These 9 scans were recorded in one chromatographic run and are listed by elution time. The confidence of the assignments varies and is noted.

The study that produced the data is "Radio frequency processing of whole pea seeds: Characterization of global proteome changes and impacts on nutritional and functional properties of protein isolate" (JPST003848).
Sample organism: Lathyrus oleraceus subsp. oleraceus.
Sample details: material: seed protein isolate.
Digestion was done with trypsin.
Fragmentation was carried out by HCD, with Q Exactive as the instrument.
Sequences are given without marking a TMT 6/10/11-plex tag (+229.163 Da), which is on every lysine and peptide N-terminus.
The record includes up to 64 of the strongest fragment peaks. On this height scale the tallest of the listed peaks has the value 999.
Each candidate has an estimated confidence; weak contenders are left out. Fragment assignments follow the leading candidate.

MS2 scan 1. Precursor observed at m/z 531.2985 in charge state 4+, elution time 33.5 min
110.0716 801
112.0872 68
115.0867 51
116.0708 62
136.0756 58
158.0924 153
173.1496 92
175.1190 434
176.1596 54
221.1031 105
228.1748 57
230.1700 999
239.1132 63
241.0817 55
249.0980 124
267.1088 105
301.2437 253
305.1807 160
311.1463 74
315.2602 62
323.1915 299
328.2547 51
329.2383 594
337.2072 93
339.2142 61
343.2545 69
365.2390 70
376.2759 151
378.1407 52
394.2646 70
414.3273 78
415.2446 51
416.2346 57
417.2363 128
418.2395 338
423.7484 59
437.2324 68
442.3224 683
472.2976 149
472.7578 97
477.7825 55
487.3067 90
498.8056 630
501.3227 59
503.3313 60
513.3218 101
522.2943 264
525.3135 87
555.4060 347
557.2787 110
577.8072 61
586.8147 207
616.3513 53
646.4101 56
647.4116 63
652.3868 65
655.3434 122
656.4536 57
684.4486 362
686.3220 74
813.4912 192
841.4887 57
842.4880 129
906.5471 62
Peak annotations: 175.1190 -> y1 +R; 557.2787 -> y4 +TQH[Oxidation]; 686.3220 -> y5 +E; 522.2943 -> y6 2+ +K; 586.8147 -> y7 2+ +E; 655.3434 -> y8 2+ +H; 437.2324 -> y8 3+; 329.2383 -> b1 +V; 442.3224 -> b2 +L; 555.4060 -> b3 +L; 684.4486 -> b4 +E; 813.4912 -> b5 +E; 158.0924 -> y1-NH3; 311.1463 -> y2-NH3; 577.8072 -> y7-H2O 2+; 301.2437 -> a1; 414.3273 -> a2; 656.4536 -> a4; 239.1132 -> int. EH-CO; 249.0980 -> int. EH-H2O; 267.1088 -> int. EH; 487.3067 -> int. EK; 616.3513 -> int. EKE; 110.0716 -> H immonium; 112.0872 -> R-NH3 immonium; 230.1700 -> tag ion
Putative peptide: VLLEEHEKETQH[Oxidation]R (prob. 75%)
Precursor neutral mass: 2121.165 Da

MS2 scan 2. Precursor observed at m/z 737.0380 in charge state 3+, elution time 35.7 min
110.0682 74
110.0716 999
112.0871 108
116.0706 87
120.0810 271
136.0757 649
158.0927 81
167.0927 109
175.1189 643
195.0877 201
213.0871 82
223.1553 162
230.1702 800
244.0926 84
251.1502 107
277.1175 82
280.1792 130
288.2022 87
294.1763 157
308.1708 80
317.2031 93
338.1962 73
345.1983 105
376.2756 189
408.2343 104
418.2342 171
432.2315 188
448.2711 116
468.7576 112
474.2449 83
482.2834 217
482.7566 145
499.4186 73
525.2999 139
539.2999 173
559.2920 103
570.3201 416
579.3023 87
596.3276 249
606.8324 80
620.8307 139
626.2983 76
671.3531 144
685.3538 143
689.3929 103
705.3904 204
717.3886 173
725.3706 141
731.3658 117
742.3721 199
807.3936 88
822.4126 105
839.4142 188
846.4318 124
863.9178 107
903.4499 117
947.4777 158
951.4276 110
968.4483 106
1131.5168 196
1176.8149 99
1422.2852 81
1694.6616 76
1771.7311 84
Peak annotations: 175.1189 -> y1 +R; 288.2022 -> y2 +I; 482.2834 -> y4 +GH; 596.3276 -> y5 +N; 725.3706 -> y6 +E; 839.4142 -> y7 +N; 968.4483 -> y8 +E; 1131.5168 -> y9 +Y; 317.2031 -> b1 +S; 294.1763 -> b3 2+ +NR; 432.2315 -> b5 2+ +FQ[Deamidated]; 482.7566 -> b6 2+ +T; 539.2999 -> b7 2+ +L; 620.8307 -> b8 2+ +Y; 685.3538 -> b9 2+ +E; 742.3721 -> b10 2+ +N; 863.9178 -> b12 2+ +EN; 158.0927 -> y1-NH3; 408.2343 -> y3-NH3; 579.3023 -> y5-NH3; 951.4276 -> y8-NH3; 570.3201 -> b3-NH3; 717.3886 -> b4-NH3; 846.4318 -> b5-NH3; 947.4777 -> b6-NH3; 474.2449 -> b6-NH3 2+; 167.0927 -> int. GH-CO; 195.0877 -> int. GH; 223.1553 -> int. HI-CO; 244.0926 -> int. EN; 251.1502 -> int. HI; 277.1175 -> int. FQ[Deamidated]; 308.1708 -> int. GHI; 110.0716 -> H immonium; 112.0871 -> R-NH3 immonium; 120.0810 -> F immonium; 136.0757 -> Y immonium; 230.1702 -> tag ion
Putative peptide: SNRFQ[Deamidated]TLYENENGHIR as its M+1 isotope (prob. 85%)
Monoisotopic mass: 2207.0922 Da | Precursor neutral mass: 2208.092 Da (M+1 peak)

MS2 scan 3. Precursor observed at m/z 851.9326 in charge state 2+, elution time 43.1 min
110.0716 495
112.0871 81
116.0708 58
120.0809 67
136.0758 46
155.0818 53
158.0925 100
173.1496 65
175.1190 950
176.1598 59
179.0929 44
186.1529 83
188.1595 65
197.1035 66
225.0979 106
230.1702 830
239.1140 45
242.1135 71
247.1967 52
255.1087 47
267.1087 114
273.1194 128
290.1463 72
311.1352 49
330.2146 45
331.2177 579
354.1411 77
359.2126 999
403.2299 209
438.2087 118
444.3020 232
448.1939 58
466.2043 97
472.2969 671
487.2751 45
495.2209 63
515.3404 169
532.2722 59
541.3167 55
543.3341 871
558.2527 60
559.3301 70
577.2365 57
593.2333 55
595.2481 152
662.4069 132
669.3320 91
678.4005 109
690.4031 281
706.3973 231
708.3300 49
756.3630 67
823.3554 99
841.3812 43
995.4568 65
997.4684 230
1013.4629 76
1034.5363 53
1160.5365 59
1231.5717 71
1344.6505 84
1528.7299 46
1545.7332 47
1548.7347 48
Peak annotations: 175.1190 -> y1 +R; 290.1463 -> y2 +D; 403.2299 -> y3 +I; 532.2722 -> y4 +E; 669.3320 -> y5 +H; 756.3630 -> y6 +S; 1013.4629 -> y9 +P[Oxidation]GS; 1160.5365 -> y10 +F; 1231.5717 -> y11 +A; 1344.6505 -> y12 +L; 359.2126 -> b1 +E; 472.2969 -> b2 +L; 543.3341 -> b3 +A; 690.4031 -> b4 +F; 1034.5363 -> b8; 158.0925 -> y1-NH3; 273.1194 -> y2-NH3; 995.4568 -> y9-H2O; 331.2177 -> a1; 444.3020 -> a2; 515.3404 -> a3; 662.4069 -> a4; 197.1035 -> int. SH-CO; 225.0979 -> int. SH; 239.1140 -> int. HE-CO; 267.1087 -> int. HE; 354.1411 -> int. SHE; 495.2209 -> int. HEID; 110.0716 -> H immonium; 112.0871 -> R-NH3 immonium; 120.0809 -> F immonium; 230.1702 -> tag ion
Putative peptide: ELAFP[Oxidation]GSSHEIDR (prob. 70%)
Precursor neutral mass: 1701.851 Da

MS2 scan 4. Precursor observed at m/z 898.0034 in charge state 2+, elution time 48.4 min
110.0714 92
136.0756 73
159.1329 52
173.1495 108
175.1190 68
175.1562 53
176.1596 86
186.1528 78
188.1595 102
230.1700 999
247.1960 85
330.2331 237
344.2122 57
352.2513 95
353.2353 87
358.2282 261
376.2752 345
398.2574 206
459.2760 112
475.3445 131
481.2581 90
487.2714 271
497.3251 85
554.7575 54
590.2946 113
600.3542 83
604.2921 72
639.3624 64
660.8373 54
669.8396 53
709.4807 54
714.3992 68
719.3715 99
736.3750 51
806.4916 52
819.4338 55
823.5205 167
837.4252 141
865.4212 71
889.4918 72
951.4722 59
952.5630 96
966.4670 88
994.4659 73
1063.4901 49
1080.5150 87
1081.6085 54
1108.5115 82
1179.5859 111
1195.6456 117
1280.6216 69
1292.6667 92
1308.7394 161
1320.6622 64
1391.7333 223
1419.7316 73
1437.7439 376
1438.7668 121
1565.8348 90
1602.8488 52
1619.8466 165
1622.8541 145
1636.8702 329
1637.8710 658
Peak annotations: 376.2752 -> y1 +K; 475.3445 -> y2 +V; 1081.6085 -> y7; 1195.6456 -> y8 +N; 1308.7394 -> y9 +I; 358.2282 -> b1 +Q; 487.2714 -> b2 +E; 600.3542 -> b3 +I; 714.3992 -> b4 +N; 865.4212 -> b5 +E[Cation:Na]; 994.4659 -> b6 +E; 1108.5115 -> b7 +N; 1320.6622 -> b9 +VI; 1419.7316 -> b10 +V; 330.2331 -> a1; 459.2760 -> a2; 837.4252 -> a5; 966.4670 -> a6; 1080.5150 -> a7; 1292.6667 -> a9; 1391.7333 -> a10; 889.4918 -> prec-NH3 2+; 230.1700 -> tag ion
Putative peptide: QEINEENVIVK with a sodium ion in place of a proton (+21.982 Da); the site is not settled (prob. 90%)
Precursor neutral mass: 1793.992 Da

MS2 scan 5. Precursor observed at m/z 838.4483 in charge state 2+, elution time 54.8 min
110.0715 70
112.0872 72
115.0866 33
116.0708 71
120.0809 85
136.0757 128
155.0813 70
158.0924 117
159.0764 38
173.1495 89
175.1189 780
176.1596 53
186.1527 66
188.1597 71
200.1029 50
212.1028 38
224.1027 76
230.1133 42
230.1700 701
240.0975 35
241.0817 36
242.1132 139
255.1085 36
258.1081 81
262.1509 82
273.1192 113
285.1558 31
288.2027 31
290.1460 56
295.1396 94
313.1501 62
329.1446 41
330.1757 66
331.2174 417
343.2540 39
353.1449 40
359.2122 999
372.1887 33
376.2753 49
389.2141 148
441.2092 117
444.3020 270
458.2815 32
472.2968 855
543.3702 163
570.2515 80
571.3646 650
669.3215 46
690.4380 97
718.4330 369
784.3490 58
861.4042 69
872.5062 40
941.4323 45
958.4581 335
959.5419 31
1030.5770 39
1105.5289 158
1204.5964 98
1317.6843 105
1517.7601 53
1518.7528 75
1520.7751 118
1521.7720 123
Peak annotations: 175.1189 -> y1 +R; 290.1460 -> y2 +D; 389.2141 -> y3 +V; 861.4042 -> y8; 958.4581 -> y9 +P; 1105.5289 -> y10 +F; 458.2815 -> b2 +DL; 571.3646 -> b3 +L; 718.4330 -> b4 +F; 872.5062 -> b6 +PG; 959.5419 -> b7 +S; 1030.5770 -> b8 +A; 158.0924 -> y1-NH3; 273.1192 -> y2-NH3; 372.1887 -> y3-NH3; 941.4323 -> y9-NH3; 543.3702 -> a3; 690.4380 -> a4; 224.1027 -> int. PGS-H2O; 242.1132 -> int. PGS; 313.1501 -> int. PGSA; 329.1446 -> int. AQE; 441.2092 -> int. PGSAQ; 570.2515 -> int. PGSAQE; 112.0872 -> R-NH3 immonium; 120.0809 -> F immonium; 230.1700 -> tag ion
Putative peptide: DLLFPGSAQEVDR (prob. 75%)
Precursor neutral mass: 1674.882 Da

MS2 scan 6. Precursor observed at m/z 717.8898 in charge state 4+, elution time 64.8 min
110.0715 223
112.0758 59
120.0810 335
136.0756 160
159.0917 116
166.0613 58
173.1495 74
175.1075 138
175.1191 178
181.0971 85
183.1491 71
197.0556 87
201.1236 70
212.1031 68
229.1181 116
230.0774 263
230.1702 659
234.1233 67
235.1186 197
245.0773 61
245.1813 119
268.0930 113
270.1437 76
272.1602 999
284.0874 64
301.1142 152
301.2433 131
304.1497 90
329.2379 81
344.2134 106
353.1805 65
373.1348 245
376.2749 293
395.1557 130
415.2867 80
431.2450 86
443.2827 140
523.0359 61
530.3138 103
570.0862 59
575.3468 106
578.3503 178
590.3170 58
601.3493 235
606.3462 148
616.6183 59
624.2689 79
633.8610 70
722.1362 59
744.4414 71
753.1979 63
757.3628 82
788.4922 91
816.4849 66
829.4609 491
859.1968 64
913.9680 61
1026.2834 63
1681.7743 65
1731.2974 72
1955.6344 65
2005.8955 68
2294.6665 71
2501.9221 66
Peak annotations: 376.2749 -> y1 +K; 575.3468 -> y6 2+; 913.9680 -> y12 2+; 344.2134 -> b1 +N; 431.2450 -> b2 +S; 530.3138 -> b3 +V; 601.3493 -> b4 +A; 829.4609 -> b6 +LD; 120.0810 -> F immonium; 230.1702 -> tag ion
Putative peptide: NSVALDIVNFGEDDEGKTEK as its M+1 isotope (prob. 90%)
Monoisotopic mass: 2866.5169 Da | Precursor neutral mass: 2867.530 Da (M+1 peak)

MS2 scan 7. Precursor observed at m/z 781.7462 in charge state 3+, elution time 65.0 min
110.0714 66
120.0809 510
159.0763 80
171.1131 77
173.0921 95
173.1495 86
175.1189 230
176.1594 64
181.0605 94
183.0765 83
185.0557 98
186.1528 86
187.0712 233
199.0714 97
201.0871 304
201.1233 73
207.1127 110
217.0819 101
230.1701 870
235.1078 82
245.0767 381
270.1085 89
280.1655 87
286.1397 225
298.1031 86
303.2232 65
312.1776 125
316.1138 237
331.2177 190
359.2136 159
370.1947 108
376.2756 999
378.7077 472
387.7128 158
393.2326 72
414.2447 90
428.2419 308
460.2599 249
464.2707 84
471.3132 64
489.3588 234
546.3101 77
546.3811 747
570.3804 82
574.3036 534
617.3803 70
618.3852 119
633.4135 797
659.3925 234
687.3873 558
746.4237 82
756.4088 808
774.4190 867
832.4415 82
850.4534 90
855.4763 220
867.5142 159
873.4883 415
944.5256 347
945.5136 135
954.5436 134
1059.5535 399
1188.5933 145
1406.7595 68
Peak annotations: 376.2756 -> y1 +K; 489.3588 -> y2 +L; 546.3811 -> y3 +G; 633.4135 -> y4 +S; 867.5142 -> y6 +SF; 954.5436 -> y7 +S; 331.2177 -> b1 +T; 460.2599 -> b2 +E; 574.3036 -> b3 +N; 687.3873 -> b4 +L; 774.4190 -> b5 +S; 873.4883 -> b6 +V; 944.5256 -> b7 +A; 1059.5535 -> b8 +D; 1188.5933 -> b9 +E; 756.4088 -> b5-H2O; 855.4763 -> b6-H2O; 303.2232 -> a1; 546.3101 -> a3; 659.3925 -> a4; 746.4237 -> a5; 159.0763 -> int. AD-CO; 171.1131 -> int. VA; 173.0921 -> int. EA-CO; 183.0765 -> int. EA-H2O; 187.0712 -> int. AD; 199.0714 -> int. ES-H2O; 201.0871 -> int. EA; 201.1233 -> int. LS; 207.1127 -> int. SF-CO; 217.0819 -> int. ES; 235.1078 -> int. SF; 245.0767 -> int. DE; 286.1397 -> int. VAD; 298.1031 -> int. ADE-H2O; 316.1138 -> int. ADE; 120.0809 -> F immonium; 230.1701 -> tag ion
Putative peptide: TENLSVADEAESSFSGLK as its M+1 isotope (prob. 99%)
Monoisotopic mass: 2341.2055 Da | Precursor neutral mass: 2342.217 Da (M+1 peak)

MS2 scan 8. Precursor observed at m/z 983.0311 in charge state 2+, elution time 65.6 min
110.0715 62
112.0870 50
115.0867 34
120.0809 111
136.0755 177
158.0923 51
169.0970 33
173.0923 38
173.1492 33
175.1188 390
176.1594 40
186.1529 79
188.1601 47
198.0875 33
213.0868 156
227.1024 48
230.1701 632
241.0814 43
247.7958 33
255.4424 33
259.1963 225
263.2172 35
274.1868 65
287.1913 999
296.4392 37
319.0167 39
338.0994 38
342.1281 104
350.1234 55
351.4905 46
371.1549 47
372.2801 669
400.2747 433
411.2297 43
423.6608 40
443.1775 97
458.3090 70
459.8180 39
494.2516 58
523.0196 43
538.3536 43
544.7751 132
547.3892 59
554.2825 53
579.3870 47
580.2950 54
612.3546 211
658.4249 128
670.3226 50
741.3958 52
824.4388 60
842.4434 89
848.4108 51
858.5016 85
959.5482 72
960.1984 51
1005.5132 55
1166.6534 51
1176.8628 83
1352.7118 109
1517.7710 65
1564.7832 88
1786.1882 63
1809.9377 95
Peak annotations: 175.1188 -> y1 +R; 274.1868 -> y2 +V; 458.3090 -> y4 +AL; 658.4249 -> y6 +SI; 858.5016 -> y8 +AE; 959.5482 -> y9 +T; 1352.7118 -> y12 +ETY; 1564.7832 -> y14 +PD; 287.1913 -> b1 +G; 400.2747 -> b2 +L; 612.3546 -> b4 +PD; 741.3958 -> b5 +E; 842.4434 -> b6 +T; 1005.5132 -> b7 +Y; 158.0923 -> y1-NH3; 824.4388 -> b6-H2O; 259.1963 -> a1; 372.2801 -> a2; 173.0923 -> int. TA; 213.0868 -> int. PD; 342.1281 -> int. PDE; 443.1775 -> int. PDET; 112.0870 -> R-NH3 immonium; 136.0755 -> Y immonium; 230.1701 -> tag ion
Putative peptide: GLPDETYTAESIALVR as its M+1 isotope (prob. 99%)
Monoisotopic mass: 1963.0465 Da | Precursor neutral mass: 1964.048 Da (M+1 peak)

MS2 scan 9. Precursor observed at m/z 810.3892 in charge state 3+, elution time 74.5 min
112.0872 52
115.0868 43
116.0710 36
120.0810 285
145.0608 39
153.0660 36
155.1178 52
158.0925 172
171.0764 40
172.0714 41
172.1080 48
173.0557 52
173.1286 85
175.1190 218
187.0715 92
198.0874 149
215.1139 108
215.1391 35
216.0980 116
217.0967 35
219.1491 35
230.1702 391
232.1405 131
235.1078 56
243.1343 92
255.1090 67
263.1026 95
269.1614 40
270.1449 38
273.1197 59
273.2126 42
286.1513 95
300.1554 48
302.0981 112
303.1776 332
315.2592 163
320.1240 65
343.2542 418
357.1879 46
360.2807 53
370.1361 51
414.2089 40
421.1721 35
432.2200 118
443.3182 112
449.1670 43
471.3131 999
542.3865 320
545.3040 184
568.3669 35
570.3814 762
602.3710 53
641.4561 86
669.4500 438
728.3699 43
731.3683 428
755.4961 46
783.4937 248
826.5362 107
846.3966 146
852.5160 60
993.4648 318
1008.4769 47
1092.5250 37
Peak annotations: none
Putative peptide: unidentified
Precursor neutral mass: 2428.146 Da